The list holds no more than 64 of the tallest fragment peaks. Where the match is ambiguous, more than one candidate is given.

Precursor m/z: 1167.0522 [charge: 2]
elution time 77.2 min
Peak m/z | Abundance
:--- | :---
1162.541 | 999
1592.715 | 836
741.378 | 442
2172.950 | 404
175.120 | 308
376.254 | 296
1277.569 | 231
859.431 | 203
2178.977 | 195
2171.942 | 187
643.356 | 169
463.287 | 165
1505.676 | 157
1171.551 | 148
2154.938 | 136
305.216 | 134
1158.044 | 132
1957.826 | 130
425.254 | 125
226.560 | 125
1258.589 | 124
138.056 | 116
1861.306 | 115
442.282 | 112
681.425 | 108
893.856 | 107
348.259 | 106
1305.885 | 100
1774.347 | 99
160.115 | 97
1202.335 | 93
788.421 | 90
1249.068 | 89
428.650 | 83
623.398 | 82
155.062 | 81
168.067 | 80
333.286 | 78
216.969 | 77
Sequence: (tmtpro)-ASYDSVEDSSESENSPVAR, 99%
Molecular formula: C89[13C]7H150N24[15N]2O41; Monoisotopic mass: 2332.0627 Da; Precursor error: +11.6 ppm; Intensity explained: 65%
Ion assignments: y1 (175.120), y4 (442.282), y6 (643.356), y8 (859.431), y11 (1162.541), y12 (1277.569), y14 (1505.676), y15 (1592.715), y18 (1957.826), b1 (376.254), b2 (463.287), b4 (741.378), b8 (1171.551), b9 (1258.589), y4-NH3 (425.254), a1 (348.259), p-H2O²⁺ (1158.044), tag ion (305.216)

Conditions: Species: Mus musculus. Experimental condition: run type: fraction series; material: hippocampus; fraction: 7. The protein sample was treated with trypsin for digestion. Note that the data were acquired on Orbitrap Exploris 480 with HCD fragmentation.